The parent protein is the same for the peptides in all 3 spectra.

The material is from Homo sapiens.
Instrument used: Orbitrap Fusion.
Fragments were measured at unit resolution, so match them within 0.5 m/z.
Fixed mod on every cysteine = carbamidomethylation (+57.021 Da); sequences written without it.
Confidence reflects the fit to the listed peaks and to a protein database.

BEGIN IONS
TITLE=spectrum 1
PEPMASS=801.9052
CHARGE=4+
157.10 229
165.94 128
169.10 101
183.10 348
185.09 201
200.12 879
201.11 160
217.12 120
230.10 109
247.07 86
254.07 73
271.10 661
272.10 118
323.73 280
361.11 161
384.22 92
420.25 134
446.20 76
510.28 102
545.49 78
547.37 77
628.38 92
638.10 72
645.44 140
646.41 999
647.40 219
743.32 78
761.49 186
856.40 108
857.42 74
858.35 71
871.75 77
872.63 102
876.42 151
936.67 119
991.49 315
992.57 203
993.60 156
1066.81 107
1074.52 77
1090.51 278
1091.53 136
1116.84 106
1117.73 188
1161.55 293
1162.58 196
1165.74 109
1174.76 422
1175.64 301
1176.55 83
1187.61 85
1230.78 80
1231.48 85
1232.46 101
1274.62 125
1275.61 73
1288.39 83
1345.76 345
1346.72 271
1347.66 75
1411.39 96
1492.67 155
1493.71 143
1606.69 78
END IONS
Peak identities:
420.25 → y3
646.41 → y5
323.73 → y5^2
761.49 → y6
876.42 → y7
991.49 → y8
1090.51 → y9
1161.55 → y10
1274.62 → y11
638.10 → y11^2
1492.67 → y13
936.67 → y16^2
1066.81 → y18^2
1174.76 → y20^2
1231.48 → y21^2
1288.39 → y22^2
1411.39 → y24^2
200.12 → b2
271.10 → b3
384.22 → b4
628.38 → y5-18
743.32 → y6-18
183.10 → b2-17
254.07 → b3-17
1345.76 → y12 or y23^2
647.40 → y5 13C
992.57 → y8 13C
1091.53 → y9 13C
1162.58 → y10 13C
1275.61 → y11 13C
1493.71 → y13 13C
Top hit: AQALMDNIDTFIEHLFALAVDDDPEVR(+10)K(+8) [confident, 99%]

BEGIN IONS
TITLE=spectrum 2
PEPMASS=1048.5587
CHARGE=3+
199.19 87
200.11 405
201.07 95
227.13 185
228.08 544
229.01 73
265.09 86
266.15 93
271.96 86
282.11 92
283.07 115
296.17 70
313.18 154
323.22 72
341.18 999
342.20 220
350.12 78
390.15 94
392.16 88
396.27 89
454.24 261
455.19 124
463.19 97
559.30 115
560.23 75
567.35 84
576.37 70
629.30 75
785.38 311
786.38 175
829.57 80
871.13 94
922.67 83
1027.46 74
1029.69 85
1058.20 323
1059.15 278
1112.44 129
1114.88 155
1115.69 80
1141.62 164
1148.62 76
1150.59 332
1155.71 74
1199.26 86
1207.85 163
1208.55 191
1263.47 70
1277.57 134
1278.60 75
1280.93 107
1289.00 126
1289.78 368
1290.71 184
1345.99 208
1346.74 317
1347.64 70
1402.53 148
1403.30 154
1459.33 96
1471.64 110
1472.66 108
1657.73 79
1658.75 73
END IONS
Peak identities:
283.07 → y2
396.27 → y3
559.30 → y4
785.38 → y6
1027.46 → y8
1277.57 → y10
1471.64 → y12
1657.73 → y14
829.57 → y14^2
922.67 → y16^2
1058.20 → y19^2
1114.88 → y20^2
1150.59 → y21^2
1207.85 → y22^2
1289.00 → y23^2
1345.99 → y24^2
1402.53 → y25^2
228.08 → b2
341.18 → b3
454.24 → b4
567.35 → b5
265.09 → y2-18
266.15 → y2-17
323.22 → b3-18
200.11 → a2
313.18 → a3
1029.69 → y18^2 or b9
786.38 → y6 13C
1278.60 → y10 13C
1472.66 → y12 13C
1658.75 → y14 13C
Top hit: NLLILYDAIGTLADSVGHHLNQPEYIQK(+8) [confident, 99%]

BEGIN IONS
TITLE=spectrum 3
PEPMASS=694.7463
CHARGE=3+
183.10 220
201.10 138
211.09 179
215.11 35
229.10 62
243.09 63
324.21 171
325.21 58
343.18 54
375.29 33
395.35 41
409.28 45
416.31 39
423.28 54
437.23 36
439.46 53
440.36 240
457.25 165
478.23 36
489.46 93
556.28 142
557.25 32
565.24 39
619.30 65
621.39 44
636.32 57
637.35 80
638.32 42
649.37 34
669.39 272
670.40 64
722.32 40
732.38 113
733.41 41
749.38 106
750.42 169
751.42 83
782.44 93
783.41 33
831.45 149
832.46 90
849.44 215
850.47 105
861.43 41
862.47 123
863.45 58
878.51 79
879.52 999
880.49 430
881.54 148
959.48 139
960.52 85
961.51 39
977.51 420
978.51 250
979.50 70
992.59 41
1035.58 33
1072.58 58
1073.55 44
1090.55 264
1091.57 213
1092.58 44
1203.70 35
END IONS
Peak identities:
343.18 → y3
457.25 → y4
556.28 → y5
669.39 → y6
782.44 → y7
879.52 → y8
440.36 → y8^2
992.59 → y9
229.10 → b2
637.35 → b6
750.42 → b7
849.44 → b8
977.51 → b9
489.46 → b9^2
1090.55 → b10
1203.70 → b11
211.09 → b2-18
324.21 → b3-18
619.30 → b6-18
732.38 → b7-18
831.45 → b8-18
959.48 → b9-18
1072.58 → b10-18
201.10 → a2
557.25 → y5 13C
638.32 → b6 13C
670.40 → y6 13C
733.41 → b7-18 13C
751.42 → b7 13C
783.41 → y7 13C
832.46 → b8-18 13C
850.47 → b8 13C
880.49 → y8 13C
960.52 → b9-18 13C
978.51 → b9 13C
1091.57 → b10 13C
Top hit: EVLASHLVQLIPILVNGMK(+8) [confident, 99%]

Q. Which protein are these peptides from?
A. Transportin-2 (TNPO2, O14787).

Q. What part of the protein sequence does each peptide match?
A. AQALMDNIDTFIEHLFALAVDDDPEVRK (204-231), EVLASHLVQLIPILVNGMK (289-307), NLLILYDAIGTLADSVGHHLNQPEYIQK (534-561).

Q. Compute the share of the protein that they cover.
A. 8% of the sequence (75 out of 897 residues).